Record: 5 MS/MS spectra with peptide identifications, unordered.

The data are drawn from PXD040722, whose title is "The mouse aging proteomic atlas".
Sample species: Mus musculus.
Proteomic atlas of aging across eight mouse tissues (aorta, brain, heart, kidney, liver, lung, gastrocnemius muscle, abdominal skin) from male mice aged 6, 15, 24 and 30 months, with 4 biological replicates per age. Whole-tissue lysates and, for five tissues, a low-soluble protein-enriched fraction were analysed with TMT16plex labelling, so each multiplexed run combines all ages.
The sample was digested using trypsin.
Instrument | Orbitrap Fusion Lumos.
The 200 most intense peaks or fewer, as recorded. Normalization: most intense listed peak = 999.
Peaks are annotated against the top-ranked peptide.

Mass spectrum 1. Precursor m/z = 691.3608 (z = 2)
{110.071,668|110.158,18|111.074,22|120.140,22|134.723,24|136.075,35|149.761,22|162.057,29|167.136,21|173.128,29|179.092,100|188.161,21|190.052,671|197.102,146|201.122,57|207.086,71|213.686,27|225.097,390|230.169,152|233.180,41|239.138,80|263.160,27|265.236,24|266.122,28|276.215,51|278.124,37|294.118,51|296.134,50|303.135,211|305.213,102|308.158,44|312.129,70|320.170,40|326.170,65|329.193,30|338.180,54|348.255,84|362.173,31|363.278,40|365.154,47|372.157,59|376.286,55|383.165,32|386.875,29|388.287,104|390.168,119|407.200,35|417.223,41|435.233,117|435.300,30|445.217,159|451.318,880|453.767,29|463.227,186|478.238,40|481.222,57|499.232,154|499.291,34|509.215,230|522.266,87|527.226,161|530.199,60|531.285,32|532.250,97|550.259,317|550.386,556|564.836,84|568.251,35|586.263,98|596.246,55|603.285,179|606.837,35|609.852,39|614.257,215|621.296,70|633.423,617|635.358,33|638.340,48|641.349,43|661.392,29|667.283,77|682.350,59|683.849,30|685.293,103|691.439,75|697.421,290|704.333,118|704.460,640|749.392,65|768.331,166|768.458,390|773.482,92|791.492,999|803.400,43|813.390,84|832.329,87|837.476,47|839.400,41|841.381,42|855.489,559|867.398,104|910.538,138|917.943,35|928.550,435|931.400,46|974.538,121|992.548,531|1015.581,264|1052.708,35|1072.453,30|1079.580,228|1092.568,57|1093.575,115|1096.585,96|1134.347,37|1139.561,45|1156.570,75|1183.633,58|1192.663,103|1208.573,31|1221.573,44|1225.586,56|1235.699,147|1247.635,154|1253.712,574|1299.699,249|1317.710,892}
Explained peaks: {"451.318": "y(1)", "550.386": "y(2)", "697.421": "y(3)", "768.458": "y(4)", "855.489": "y(5)", "992.548": "y(6)", "1079.580": "y(7)", "1192.663": "y(8)", "190.052": "b(1)", "303.135": "b(2)", "390.168": "b(3)", "527.226": "b(4)", "614.257": "b(5)", "685.293": "b(6)", "832.329": "b(7)", "931.400": "b(8)", "633.423": "y(3)-CH4SO", "704.460": "y(4)-CH4SO", "791.492": "y(5)-CH4SO", "837.476": "y(5)-H2O", "928.550": "y(6)-CH4SO", "974.538": "y(6)-H2O", "1015.581": "y(7)-CH4SO", "531.285": "y(7)-H2O^2", "239.138": "b(2)-CH4SO", "326.170": "b(3)-CH4SO", "372.157": "b(3)-H2O", "463.227": "b(4)-CH4SO", "509.215": "b(4)-H2O", "550.259": "b(5)-CH4SO", "596.246": "b(5)-H2O", "621.296": "b(6)-CH4SO", "667.283": "b(6)-H2O", "768.331": "b(7)-CH4SO", "867.398": "b(8)-CH4SO", "162.057": "a(1)", "362.173": "a(3)", "499.232": "a(4)", "586.263": "a(5)", "682.350": "precursor-H2O^2", "278.124": "internal HSA-H2O", "294.118": "internal SHS-H2O", "296.134": "internal HSA", "312.129": "internal SHS", "320.170": "internal LSH-H2O", "338.180": "internal LSH", "383.165": "internal SHSA", "110.071": "H immonium", "305.213": "intact tag", "111.074": "H immonium isotope"}
Interpretation: [Acetyl]-M[Oxidation]LSHSAM[Oxidation]VK[TMTpro]
Assignment confidence: 0.99
Molecular formula: C52[13C]7H101N13[15N]2O18S2
Backbone bonds with an ion: 8 of 8
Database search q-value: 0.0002
Observed mass: 1380.707 Da
Order not fixed by the main ion series: none

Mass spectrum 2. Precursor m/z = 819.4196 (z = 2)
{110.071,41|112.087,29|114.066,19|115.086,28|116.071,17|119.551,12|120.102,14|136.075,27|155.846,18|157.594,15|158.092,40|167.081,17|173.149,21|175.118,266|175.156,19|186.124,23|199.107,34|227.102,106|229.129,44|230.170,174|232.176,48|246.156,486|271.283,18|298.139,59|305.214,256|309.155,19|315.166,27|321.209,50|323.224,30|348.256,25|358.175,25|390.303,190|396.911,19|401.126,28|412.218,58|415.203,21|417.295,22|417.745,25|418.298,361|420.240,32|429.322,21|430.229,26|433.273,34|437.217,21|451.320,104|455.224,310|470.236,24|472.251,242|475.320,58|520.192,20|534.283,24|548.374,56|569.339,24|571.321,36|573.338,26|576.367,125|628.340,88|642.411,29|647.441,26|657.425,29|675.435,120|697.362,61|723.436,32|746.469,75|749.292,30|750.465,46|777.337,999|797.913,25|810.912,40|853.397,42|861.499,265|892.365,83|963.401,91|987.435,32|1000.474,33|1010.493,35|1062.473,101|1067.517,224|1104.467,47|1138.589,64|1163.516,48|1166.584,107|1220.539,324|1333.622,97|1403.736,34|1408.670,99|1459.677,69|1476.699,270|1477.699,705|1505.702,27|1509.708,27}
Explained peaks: {"175.118": "y(1)", "246.156": "y(2)", "472.251": "y(4)", "571.321": "y(5)", "628.340": "y(6)", "777.337": "y(7)", "892.365": "y(8)", "963.401": "y(9)", "1062.473": "y(10)", "1163.516": "y(11)", "1220.539": "y(12)", "418.298": "b(1)", "475.320": "b(2)", "576.367": "b(3)", "675.435": "b(4)", "746.469": "b(5)", "861.499": "b(6)", "1010.493": "b(7)", "1067.517": "b(8)", "1166.584": "b(9)", "158.092": "y(1)-NH3", "229.129": "y(2)-NH3", "358.175": "y(3)-NH3", "455.224": "y(4)-NH3", "657.425": "b(4)-H2O", "390.303": "a(1)", "548.374": "a(3)", "647.441": "a(4)", "1138.589": "a(9)", "810.912": "precursor-NH3^2", "199.107": "internal PE-CO", "227.102": "internal PE", "298.139": "internal PEA", "112.087": "R-NH3 immonium", "305.214": "intact tag"}
Interpretation: [+304.2071]-LGTVADC[+45.9877]GVPEAR
Assignment confidence: 0.90
Observed mass: 1636.825 Da

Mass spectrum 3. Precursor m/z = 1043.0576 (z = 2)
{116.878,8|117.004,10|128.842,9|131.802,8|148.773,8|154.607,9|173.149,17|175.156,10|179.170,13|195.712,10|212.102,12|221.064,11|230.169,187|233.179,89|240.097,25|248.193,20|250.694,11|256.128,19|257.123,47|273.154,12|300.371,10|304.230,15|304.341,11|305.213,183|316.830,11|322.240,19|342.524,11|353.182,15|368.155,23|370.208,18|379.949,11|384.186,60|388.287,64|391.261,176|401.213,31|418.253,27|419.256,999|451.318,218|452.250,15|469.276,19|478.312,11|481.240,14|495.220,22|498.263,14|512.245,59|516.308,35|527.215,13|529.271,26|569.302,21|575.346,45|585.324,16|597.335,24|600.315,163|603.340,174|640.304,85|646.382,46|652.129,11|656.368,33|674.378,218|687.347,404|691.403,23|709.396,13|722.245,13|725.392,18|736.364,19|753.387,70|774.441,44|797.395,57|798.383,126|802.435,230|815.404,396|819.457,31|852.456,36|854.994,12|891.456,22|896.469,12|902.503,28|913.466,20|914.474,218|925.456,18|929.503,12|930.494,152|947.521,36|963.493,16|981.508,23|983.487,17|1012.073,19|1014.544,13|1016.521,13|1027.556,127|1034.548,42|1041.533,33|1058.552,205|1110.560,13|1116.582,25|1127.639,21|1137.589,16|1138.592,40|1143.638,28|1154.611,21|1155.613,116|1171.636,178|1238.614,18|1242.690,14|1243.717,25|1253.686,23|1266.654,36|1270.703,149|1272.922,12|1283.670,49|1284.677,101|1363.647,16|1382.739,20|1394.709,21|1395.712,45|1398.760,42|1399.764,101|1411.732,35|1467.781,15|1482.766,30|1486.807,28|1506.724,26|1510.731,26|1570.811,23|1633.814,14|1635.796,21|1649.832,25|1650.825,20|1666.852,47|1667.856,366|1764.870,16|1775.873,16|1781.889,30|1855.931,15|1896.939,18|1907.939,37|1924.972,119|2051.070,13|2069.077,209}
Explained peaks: {"451.318": "y(1)", "600.315": "y(2)", "687.347": "y(3)", "815.404": "y(4)", "914.474": "y(5)", "1027.556": "y(6)", "1155.613": "y(7)", "1283.670": "y(8)", "1411.732": "y(9)", "1482.766": "y(10)", "1666.852": "y(12)", "419.256": "b(1)", "516.308": "b(2)", "603.340": "b(3)", "674.378": "b(4)", "802.435": "b(5)", "930.494": "b(6)", "1058.552": "b(7)", "1171.636": "b(8)", "1270.703": "b(9)", "1398.760": "b(10)", "797.395": "y(4)-H2O", "798.383": "y(4)-NH3", "896.469": "y(5)-H2O", "1138.592": "y(7)-NH3", "569.302": "y(7)-H2O^2", "1266.654": "y(8)-NH3", "1394.709": "y(9)-NH3", "1649.832": "y(12)-NH3", "585.324": "b(3)-H2O", "656.368": "b(4)-H2O", "913.466": "b(6)-NH3", "1154.611": "b(8)-NH3", "1253.686": "b(9)-NH3", "1467.781": "b(11)-H2O", "391.261": "a(1)", "575.346": "a(3)", "646.382": "a(4)", "774.441": "a(5)", "902.503": "a(6)", "1143.638": "a(8)", "1034.548": "precursor-NH3^2", "256.128": "internal PSA", "257.123": "internal QQ", "370.208": "internal QQL", "384.186": "internal PSAQ", "469.276": "internal QQLV", "498.263": "internal QQQL", "512.245": "internal PSAQQ", "640.304": "internal PSAQQQ", "305.213": "intact tag", "1650.825": "y(12)-NH3 isotope"}
Interpretation: [+304.2071]-NPSAQQQLVQSC[+45.9877]K[+304.2071]
Assignment confidence: 0.90
Observed mass: 2084.101 Da

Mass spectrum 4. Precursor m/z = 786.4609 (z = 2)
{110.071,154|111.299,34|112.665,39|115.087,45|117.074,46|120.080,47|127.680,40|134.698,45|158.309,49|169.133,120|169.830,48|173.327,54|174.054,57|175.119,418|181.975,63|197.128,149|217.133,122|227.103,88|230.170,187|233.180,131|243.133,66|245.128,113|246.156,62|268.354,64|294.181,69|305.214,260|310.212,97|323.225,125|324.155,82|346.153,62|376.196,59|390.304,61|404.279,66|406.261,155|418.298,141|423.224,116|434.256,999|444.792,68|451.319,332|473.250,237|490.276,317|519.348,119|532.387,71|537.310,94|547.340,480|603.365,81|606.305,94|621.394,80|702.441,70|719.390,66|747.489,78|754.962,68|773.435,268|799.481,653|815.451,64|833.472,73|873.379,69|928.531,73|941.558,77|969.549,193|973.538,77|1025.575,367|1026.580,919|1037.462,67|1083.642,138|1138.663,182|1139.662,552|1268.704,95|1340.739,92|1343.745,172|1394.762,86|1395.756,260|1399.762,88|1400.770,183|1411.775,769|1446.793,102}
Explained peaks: {"175.119": "y(1)", "246.156": "y(2)", "490.276": "y(4)", "603.365": "y(5)", "799.481": "y(7)", "928.531": "y(8)", "1025.575": "y(9)", "1138.663": "y(10)", "434.256": "b(1)", "547.340": "b(2)", "773.435": "b(4)", "969.549": "b(6)", "376.196": "y(3)-NH3", "473.250": "y(4)-NH3", "406.261": "a(1)", "519.348": "a(2)", "941.558": "a(6)", "310.212": "internal PVI", "324.155": "internal PEP", "423.224": "internal PEPV", "120.080": "F immonium", "305.214": "intact tag"}
Interpretation: [TMTpro]-ELPEPVIPFAR
Assignment confidence: 0.99
Molecular formula: C68[13C]7H119N15[15N]2O19
Backbone bonds with an ion: 8 of 10
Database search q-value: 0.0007
Observed mass: 1570.907 Da
Order not fixed by the main ion series: P5-V6, P8-F9

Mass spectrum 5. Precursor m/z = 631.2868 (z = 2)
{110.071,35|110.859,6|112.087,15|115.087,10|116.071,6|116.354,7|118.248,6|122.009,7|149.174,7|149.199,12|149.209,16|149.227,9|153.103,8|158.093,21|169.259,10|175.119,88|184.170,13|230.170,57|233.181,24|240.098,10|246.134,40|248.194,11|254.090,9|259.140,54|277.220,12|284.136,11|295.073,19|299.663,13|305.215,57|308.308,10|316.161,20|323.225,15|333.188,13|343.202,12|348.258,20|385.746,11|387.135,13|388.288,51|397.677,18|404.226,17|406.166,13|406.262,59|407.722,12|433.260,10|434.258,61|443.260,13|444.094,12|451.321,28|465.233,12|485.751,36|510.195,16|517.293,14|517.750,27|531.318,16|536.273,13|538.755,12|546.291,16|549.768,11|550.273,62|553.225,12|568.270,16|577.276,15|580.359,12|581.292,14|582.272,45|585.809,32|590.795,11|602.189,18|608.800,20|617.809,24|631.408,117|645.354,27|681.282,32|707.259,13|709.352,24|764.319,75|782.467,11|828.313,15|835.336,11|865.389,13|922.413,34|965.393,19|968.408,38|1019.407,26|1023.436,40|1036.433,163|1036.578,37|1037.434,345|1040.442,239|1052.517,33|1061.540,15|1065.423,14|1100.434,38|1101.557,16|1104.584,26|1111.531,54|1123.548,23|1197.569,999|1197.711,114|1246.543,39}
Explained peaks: {"175.119": "y(1)", "333.188": "y(3)", "404.226": "y(4)", "553.225": "y(5)", "681.282": "y(6)", "828.313": "y(7)", "434.258": "b(1)", "581.292": "b(2)", "709.352": "b(3)", "158.093": "y(1)-NH3", "259.140": "y(2)-NH3", "316.161": "y(3)-NH3", "764.319": "y(7)-CH4SO", "517.293": "b(2)-CH4SO", "645.354": "b(3)-CH4SO", "865.389": "b(5)-CH4SO", "922.413": "b(6)-CH4SO", "406.262": "a(1)", "112.087": "R-NH3 immonium", "305.215": "intact tag"}
Interpretation: [+304.2071]-EM[+15.9949]QC[+45.9877]AGTR
Assignment confidence: 0.90
Observed mass: 1260.559 Da